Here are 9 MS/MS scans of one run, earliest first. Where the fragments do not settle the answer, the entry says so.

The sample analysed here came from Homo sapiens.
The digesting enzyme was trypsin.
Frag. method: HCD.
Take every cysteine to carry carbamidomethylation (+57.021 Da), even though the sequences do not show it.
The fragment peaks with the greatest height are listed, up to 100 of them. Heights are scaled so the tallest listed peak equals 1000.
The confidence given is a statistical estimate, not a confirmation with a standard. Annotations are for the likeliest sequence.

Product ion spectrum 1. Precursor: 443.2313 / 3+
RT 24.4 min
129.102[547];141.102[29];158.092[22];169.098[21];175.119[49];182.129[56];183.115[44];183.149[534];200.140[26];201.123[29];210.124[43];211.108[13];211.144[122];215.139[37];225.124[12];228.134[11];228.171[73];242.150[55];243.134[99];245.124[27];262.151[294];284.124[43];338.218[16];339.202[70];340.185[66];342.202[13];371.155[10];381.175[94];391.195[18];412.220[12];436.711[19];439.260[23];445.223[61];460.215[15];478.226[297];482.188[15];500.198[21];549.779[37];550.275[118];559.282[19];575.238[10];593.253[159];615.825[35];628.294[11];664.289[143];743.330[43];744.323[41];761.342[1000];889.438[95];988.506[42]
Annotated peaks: y7 at 761.342; a2 at 183.149; y4 at 478.226; y2 at 262.151; y5 at 593.253; y6 at 664.289; b2 at 211.144; y10-H2O^2 at 550.275; int. IQ[+0.9840] at 243.134; y8 at 889.438; y7^2 at 381.175; int. VK at 228.171; b3 at 340.185; y8^2 at 445.223; y1 at 175.119; int. PAD at 284.124; y7-H2O at 743.330; y9 at 988.506; y7-NH3 at 744.323; int. IQ[+0.9840]-CO at 215.139; y11^2 at 615.825; int. PA-CO at 141.102; y2-NH3 at 245.124; b4 at 439.260; y1-NH3 at 158.092; int. PA at 169.098; int. PADSE at 500.198; y10^2 at 559.282; y8-NH3^2 at 436.711; y3 at 391.195; y4-H2O at 460.215; int. IQ[+0.9840]V at 342.202; int. KPAD at 412.220; int. PADS at 371.155; y5-H2O at 575.238
Best hit: PIQ[+0.9840]VKPADSESR
Confidence in the match: firm, 99%
PTMs: deamidation on Q3 | Theoretical neutral mass: 1326.6779 Da

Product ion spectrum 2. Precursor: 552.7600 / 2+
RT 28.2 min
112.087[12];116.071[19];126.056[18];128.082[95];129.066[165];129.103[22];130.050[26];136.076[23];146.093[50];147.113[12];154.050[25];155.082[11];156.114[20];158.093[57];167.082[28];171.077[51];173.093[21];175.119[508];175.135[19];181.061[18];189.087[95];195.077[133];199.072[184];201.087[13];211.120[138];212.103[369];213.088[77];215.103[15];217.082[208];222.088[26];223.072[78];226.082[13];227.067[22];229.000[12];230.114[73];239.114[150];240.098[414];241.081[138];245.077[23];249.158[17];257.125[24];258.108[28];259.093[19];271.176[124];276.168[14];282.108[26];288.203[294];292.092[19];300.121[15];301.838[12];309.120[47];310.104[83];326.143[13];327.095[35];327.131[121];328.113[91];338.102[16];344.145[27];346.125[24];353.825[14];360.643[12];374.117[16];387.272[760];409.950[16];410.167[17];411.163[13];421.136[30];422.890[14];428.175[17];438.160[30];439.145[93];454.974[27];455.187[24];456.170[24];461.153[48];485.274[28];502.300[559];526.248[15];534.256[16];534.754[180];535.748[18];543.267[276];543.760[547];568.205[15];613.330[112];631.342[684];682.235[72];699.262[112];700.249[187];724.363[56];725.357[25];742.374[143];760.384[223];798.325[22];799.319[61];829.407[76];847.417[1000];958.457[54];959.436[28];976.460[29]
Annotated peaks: y7 at 847.417; y3 at 387.272; y5 at 631.342; y4 at 502.300; p-H2O^2 at 543.760; y1 at 175.119; b2-H2O at 240.098; y2 at 288.203; y6 at 760.384; int. Q[+0.9840]S at 217.082; b6-H2O at 700.249; int. Q[+0.9840]S-H2O at 199.072; y6-H2O at 742.374; b2-NH3 at 241.081; y2-NH3 at 271.176; b3-H2O at 327.131; y5-H2O at 613.330; int. Q[+0.9840]S-CO at 189.087; b3-NH3 at 328.113; y7-H2O at 829.407; a2 at 230.114; b7-H2O at 799.319; y1-NH3 at 158.093; y8-H2O at 958.457; int. SEED at 461.153; y8 at 976.460; y8-NH3 at 959.436; y4-NH3 at 485.274; b2 at 258.108; int. EDV at 344.145; b4-H2O at 456.170; int. Q[+0.9840]SE at 346.125; int. ED at 245.077; int. ED-H2O at 227.067; int. EE at 259.093; int. EED at 374.117; int. DV at 215.103; imm R-NH3 at 112.087
Best hit: QQ[+0.9840]SEEDVLR
Confidence in the match: fair, 80%
Runners-up: QQSEEDVLR at M+1 (speculative, 10%); Q[+0.9840]QSEEDVLR (speculative, 5%)

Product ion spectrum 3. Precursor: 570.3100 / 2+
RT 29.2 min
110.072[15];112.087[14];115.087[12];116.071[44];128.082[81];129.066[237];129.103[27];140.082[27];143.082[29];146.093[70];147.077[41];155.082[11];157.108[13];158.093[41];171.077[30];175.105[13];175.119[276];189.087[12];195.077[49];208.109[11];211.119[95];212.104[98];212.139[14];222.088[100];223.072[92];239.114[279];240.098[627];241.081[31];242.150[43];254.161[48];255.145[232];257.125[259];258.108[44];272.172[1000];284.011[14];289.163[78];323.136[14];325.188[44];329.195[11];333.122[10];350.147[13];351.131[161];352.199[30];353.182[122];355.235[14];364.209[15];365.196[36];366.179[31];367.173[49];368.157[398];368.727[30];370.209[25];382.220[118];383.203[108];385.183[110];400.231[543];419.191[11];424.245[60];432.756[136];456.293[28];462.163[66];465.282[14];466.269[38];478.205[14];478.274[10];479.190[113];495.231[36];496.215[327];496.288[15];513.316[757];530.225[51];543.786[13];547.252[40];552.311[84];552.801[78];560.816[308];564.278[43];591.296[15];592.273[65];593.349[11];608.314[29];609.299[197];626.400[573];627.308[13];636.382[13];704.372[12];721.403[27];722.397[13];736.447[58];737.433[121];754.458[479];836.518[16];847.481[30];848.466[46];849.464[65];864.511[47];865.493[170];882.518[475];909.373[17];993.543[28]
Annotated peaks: y2 at 272.172; y4 at 513.316; b2-NH3 at 240.098; y5 at 626.400; y3 at 400.231; y6 at 754.458; y7 at 882.518; b3-NH3 at 368.157; b4-NH3 at 496.215; p-H2O^2 at 560.816; b2-H2O at 239.114; y1 at 175.119; b2 at 257.125; y2-NH3 at 255.145; b5-NH3 at 609.299; y7-NH3 at 865.493; y6-NH3 at 737.433; y3-H2O at 382.220; b3 at 385.183; y3-NH3 at 383.203; b7-H2O at 849.464; b3-H2O at 367.173; y2-H2O at 254.161; int. QL at 242.150; y1-NH3 at 158.093; b4-H2O at 495.231; b5-H2O at 608.314; y8-NH3 at 993.543; b6-H2O at 721.403; int. QQL at 370.209; y4-NH3 at 496.288; int. QLL at 355.235; imm R-NH3 at 112.087; y1-H2O at 157.108
Best hit: QQQQLLQPR at M+1
Confidence in the match: good, 90%
PTMs: none | Theoretical neutral mass: 1137.6255 Da

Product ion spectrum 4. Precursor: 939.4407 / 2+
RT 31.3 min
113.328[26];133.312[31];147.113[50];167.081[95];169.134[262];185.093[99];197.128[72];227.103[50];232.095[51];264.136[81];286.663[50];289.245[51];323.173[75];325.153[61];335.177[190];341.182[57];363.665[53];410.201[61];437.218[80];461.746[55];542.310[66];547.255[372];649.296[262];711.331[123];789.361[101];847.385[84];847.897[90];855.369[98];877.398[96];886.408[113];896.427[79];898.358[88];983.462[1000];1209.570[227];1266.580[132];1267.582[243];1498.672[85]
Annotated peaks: y10 at 983.462; y5 at 547.255; int. PV-CO at 169.134; y12 at 1209.570; y3 at 335.177; y13 at 1266.580; y9 at 886.408; y8 at 789.361; b2 at 185.093; b10-H2O at 877.398; b2-H2O at 167.081; y18^2 at 847.385; b3-H2O at 264.136; int. PPGGQ at 437.218; int. PV at 197.128; int. SPVG at 341.182; int. GSS at 232.095; int. PE at 227.103; y1 at 147.113
Best hit: PSPVGSSGPEPPGGQPDGMK
Confidence in the match: good, 90%
PTMs: none | Theoretical neutral mass: 1876.8625 Da

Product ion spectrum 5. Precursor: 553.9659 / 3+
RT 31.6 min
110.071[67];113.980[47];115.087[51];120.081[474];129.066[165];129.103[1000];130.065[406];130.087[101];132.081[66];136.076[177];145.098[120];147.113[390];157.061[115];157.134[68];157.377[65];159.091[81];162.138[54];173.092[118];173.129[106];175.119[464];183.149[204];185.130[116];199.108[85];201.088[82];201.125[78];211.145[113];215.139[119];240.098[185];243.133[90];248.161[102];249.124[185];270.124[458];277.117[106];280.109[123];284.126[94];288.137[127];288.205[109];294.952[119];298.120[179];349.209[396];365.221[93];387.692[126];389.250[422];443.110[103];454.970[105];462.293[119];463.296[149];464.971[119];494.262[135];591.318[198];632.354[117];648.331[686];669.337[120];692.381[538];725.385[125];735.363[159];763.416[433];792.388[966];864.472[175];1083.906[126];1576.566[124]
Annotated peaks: y1-H2O at 129.103; y6 at 692.381; y7 at 763.416; y3 at 349.209; y1 at 147.113; a2 at 183.149; y8 at 864.472; b6 at 725.385; y4 at 462.293; b2 at 211.145; y2 at 248.161; y1-NH3 at 130.087
Best hit: PLKQEEATATELTTK
Confidence in the match: firm, 99%
PTMs: none | Theoretical neutral mass: 1658.8727 Da

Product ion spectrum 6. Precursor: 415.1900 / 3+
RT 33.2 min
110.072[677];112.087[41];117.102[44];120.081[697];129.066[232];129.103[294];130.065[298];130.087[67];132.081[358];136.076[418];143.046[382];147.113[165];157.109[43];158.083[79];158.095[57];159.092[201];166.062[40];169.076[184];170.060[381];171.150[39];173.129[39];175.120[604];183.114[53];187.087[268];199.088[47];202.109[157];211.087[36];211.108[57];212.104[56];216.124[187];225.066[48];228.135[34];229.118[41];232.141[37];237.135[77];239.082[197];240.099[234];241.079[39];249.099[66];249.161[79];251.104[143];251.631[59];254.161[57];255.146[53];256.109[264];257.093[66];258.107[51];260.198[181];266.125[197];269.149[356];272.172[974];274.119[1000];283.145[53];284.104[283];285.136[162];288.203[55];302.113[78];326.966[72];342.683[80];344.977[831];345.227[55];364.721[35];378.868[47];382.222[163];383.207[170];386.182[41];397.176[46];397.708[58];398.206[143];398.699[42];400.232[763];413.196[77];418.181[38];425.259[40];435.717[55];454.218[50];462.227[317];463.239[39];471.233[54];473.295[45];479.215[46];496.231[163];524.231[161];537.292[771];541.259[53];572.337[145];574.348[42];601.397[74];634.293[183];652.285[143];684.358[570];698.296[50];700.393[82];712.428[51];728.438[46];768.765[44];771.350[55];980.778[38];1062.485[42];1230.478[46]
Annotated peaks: a2 at 274.119; y2 at 272.172; y4 at 537.292; y3 at 400.232; imm F at 120.081; imm H at 110.072; y1 at 175.120; y5 at 684.358; y4^2 at 269.149; y7-H2O^2 at 462.227; b2-H2O at 284.104; int. EQ-H2O at 240.099; imm W at 159.092; int. HQ at 266.125; y3-NH3 at 383.207; y3-H2O at 382.222; int. FH at 285.136; y5^2 at 342.683; b2 at 302.113; int. QFH at 413.196; y1-NH3 at 158.095; y2-H2O at 254.161; y7^2 at 471.233; y2-NH3 at 255.146; int. EQ at 258.107; y1-H2O at 157.109; imm R-NH3 at 112.087
Best hit: DWEQFHQPR at M+1
Confidence in the match: fair, 80%
Runners-up: DWEQ[+0.9840]FHQPR (speculative, 10%)
The 1 Da shift has two readings: isotope or deamidation.

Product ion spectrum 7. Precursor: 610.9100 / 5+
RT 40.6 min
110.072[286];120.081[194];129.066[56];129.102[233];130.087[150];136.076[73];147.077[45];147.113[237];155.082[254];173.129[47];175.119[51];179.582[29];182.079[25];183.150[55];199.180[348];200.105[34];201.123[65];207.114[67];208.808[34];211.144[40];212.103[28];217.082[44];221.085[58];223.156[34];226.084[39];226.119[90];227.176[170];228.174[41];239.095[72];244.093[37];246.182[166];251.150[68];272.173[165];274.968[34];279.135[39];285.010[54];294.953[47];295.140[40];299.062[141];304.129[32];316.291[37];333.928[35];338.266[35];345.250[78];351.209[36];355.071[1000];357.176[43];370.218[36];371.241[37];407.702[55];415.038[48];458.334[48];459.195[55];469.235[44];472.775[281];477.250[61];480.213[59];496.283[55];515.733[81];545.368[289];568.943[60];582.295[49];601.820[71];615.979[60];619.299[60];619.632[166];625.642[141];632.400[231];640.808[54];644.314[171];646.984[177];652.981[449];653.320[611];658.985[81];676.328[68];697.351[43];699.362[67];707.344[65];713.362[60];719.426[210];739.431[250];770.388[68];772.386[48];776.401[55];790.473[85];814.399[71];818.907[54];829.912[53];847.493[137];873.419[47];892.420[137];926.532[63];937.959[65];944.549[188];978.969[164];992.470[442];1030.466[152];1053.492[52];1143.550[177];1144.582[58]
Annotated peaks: y5 at 545.368; imm H at 110.072; y10^2 at 472.775; y1 at 147.113; y1-H2O at 129.102; y6 at 632.400; y7 at 719.426; imm F at 120.081; y10 at 944.549; b11 at 1143.550; y2 at 246.182; b19-H2O^2 at 978.969; b10 at 1030.466; y1-NH3 at 130.087; y9 at 847.493; int. PGA at 226.119; y8 at 790.473; b10^2 at 515.733; b19^3 at 658.985; y3 at 345.250; b13^2 at 676.328; a2 at 207.114; y10-H2O at 926.532; b9^2 at 480.213; b4 at 459.195; b12^2 at 640.808; b16^2 at 829.912; b20^2 at 1053.492; y4 at 458.334; y3^2 at 173.129; b17^2 at 873.419; y7-H2O^2 at 351.209; b3-H2O at 304.129
Best hit: FSSHTEAQAAIHALHGSQTMPGASSSLVVK at M+1
Confidence in the match: good, 90%
PTMs: none | Theoretical neutral mass: 3048.5087 Da

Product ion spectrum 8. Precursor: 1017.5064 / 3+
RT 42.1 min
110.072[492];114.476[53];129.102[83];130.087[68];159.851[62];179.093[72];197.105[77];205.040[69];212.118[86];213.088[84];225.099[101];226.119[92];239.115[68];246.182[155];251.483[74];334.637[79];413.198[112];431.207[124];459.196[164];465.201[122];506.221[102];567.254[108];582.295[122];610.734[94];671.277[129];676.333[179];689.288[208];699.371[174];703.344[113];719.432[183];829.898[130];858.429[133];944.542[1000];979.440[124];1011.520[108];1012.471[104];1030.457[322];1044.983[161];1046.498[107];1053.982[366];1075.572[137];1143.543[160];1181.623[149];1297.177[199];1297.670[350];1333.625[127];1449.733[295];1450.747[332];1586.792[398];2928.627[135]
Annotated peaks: y10 at 944.542; imm H at 110.072; y16 at 1586.792; b20^2 at 1053.982; y15 M+1 at 1450.747; b10 at 1030.457; y15 at 1449.733; b6 at 689.288; y7 at 719.432; b13^2 at 676.333; b4 at 459.196; b20-H2O^2 at 1044.983; b11 at 1143.543; y2 at 246.182; y24^2 at 1181.623; y11 at 1075.572; b16^2 at 829.898; b6-H2O at 671.277; b13-H2O at 1333.625; a4 at 431.207; p-H2O^3 at 1011.520; int. SH at 225.099; int. PGA at 226.119; y1-H2O at 129.102; int. SH-CO at 197.105; y1-NH3 at 130.087; int. HT at 239.115
Best hit: FSSHTEAQAAIHALHGSQ[+0.9840]TMPGASSSLVVK
Confidence in the match: good, 90%
PTMs: deamidation on Q18 | Theoretical neutral mass: 3049.4927 Da

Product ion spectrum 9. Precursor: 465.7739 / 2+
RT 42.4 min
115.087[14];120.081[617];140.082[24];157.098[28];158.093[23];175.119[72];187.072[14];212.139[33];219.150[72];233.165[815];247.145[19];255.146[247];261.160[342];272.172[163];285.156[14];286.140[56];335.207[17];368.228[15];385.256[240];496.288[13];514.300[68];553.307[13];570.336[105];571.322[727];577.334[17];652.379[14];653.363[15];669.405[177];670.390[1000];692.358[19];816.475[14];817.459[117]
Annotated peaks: y6 at 670.390; a2 at 233.165; y5 at 571.322; imm F at 120.081; b2 at 261.160; y2-NH3 at 255.146; y3 at 385.256; y2 at 272.172; y7 at 817.459; y1 at 175.119; int. FV-CO at 219.150; y4 at 514.300; int. VGQ[+0.9840] at 286.140; int. VG at 157.098; y1-NH3 at 158.093; int. FV at 247.145; y6-NH3 at 653.363; y3-NH3 at 368.228; int. GQ[+0.9840] at 187.072; y4-H2O at 496.288
Best hit: LFVGQ[+0.9840]IPR
Confidence in the match: firm, 99%
PTMs: deamidation on Q5 | Theoretical neutral mass: 929.5335 Da